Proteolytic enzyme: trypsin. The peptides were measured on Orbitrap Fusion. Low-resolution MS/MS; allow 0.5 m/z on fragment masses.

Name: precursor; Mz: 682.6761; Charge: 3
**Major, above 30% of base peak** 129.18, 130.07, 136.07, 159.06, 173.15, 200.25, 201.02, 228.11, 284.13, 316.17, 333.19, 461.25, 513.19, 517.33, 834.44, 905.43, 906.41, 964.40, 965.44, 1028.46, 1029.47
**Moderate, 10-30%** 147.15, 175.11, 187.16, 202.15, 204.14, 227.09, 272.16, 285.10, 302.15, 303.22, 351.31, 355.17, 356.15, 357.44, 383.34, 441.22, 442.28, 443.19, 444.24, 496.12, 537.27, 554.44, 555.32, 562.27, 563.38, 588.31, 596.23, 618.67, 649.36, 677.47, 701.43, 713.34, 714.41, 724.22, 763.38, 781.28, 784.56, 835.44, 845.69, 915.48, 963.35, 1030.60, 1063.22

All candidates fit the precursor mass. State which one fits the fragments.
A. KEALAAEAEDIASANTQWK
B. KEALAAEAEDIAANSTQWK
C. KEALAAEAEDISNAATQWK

Choice B (KEALAAEAEDIAANSTQWK). Count the b and y ions that match: 13 for A, 15 for B and 12 for C.

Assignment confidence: confident
Assignments: [(129.18, "y1-H2O"), (147.15, "y1"), (159.06, "Imm-W"), (316.17, "y2-NH3"), (333.19, "y2"), (357.44, "b7²⁺"), (443.19, "y3-H2O"), (444.24, "y3-NH3"), (461.25, "y3"), (513.19, "b5"), (562.27, "y4"), (649.36, "y5"), (713.34, "b7"), (763.38, "y6"), (784.56, "b16-H2O²⁺ or b8"), (834.44, "y7"), (835.44, "y7+i"), (905.43, "y8"), (1028.46, "b10"), (1029.47, "b10+i")]